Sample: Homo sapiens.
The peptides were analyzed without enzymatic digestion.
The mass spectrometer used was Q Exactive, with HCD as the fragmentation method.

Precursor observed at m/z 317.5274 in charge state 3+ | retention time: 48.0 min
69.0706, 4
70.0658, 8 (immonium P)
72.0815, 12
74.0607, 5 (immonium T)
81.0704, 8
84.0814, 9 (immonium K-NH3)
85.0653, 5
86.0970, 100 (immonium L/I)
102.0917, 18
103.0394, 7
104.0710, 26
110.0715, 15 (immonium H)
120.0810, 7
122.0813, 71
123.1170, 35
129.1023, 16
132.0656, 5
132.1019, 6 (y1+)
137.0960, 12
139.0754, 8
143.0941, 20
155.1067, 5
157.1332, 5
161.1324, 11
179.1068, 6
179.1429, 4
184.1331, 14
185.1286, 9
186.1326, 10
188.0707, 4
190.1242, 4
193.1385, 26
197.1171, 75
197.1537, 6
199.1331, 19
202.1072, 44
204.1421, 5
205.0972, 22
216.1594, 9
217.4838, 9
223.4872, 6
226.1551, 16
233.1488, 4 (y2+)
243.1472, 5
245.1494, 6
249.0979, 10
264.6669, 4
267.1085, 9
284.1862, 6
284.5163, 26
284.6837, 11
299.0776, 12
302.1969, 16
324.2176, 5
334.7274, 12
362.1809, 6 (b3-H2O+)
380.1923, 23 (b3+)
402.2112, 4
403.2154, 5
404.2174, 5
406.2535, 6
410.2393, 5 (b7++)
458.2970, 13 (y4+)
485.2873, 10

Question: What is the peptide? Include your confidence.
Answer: LEHIPKTL
Chance of being right: 95%

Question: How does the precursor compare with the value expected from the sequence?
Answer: The computed m/z is 317.5272; the error is therefore +0.7 ppm.